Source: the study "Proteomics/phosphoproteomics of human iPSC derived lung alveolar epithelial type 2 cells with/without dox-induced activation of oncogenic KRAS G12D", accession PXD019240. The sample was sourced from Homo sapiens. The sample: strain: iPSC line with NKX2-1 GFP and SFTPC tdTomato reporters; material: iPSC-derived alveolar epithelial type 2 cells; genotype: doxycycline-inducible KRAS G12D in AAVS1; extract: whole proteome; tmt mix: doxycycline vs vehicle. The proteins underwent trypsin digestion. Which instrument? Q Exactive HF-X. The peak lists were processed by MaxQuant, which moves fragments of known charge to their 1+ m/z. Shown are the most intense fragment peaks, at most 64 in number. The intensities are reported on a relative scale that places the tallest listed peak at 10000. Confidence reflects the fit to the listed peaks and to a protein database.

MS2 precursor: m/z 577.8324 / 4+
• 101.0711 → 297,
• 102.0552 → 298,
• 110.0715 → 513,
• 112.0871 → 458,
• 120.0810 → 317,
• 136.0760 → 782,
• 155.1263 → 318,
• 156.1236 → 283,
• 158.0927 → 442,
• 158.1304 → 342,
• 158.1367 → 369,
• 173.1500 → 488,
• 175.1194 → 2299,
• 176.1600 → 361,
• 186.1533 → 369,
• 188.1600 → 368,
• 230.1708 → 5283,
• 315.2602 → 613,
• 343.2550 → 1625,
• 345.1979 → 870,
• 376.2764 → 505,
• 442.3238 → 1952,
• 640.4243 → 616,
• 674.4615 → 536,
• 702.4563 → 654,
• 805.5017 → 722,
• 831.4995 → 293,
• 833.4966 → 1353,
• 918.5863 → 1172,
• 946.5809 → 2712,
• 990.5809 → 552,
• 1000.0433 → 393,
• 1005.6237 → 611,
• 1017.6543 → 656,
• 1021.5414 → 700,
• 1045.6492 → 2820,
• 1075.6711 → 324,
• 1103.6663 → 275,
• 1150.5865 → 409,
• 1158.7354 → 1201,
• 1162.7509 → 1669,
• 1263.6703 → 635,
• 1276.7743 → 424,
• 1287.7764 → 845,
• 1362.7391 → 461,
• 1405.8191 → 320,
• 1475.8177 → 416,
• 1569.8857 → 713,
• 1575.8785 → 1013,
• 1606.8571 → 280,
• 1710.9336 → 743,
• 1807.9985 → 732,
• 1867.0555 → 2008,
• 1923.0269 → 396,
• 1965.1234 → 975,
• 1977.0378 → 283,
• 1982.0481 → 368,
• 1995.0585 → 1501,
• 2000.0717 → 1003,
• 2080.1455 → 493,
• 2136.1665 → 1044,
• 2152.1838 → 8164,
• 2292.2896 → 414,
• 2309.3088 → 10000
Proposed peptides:
- [+229.1629]-DK[+229.1629]MLVIEQC[+57.0215]K[+229.1629]NSR (0.99)
Modifications: a TMT 6/10/11-plex tag on the N-terminus, a TMT 6/10/11-plex tag on K2, carbamidomethylation on C9 and a TMT 6/10/11-plex tag on K10
Monoisotopic mass: 2307.3011 Da
Precursor error: -0.3 ppm
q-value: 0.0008
Protein: T-complex protein 1 subunit epsilon (CCT5, P48643)
Position in protein: 369-381
Taxon: Homo sapiens
Measured neutral mass: 2307.300 Da
Residues the ladder does not order: Q8-C9, K10-S12
Ion assignments:
* 175.12 = y1
* 1021.54 = y6
* 1150.59 = y7
* 1263.67 = y8
* 1362.74 = y9
* 1475.82 = y10
* 1606.86 = y11
* 345.20 = b1
* 702.46 = b2
* 833.50 = b3
* 946.58 = b4
* 1045.65 = b5
* 1158.74 = b6
* 1287.78 = b7
* 1575.88 = b9
* 158.09 = y1-NH3
* 674.46 = a2
* 805.50 = a3
* 918.59 = a4
* 1017.65 = a5
* 101.07 = Imm-Q
* 102.06 = Imm-E
* 112.09 = Imm-R-NH3
* 230.17 = whole tag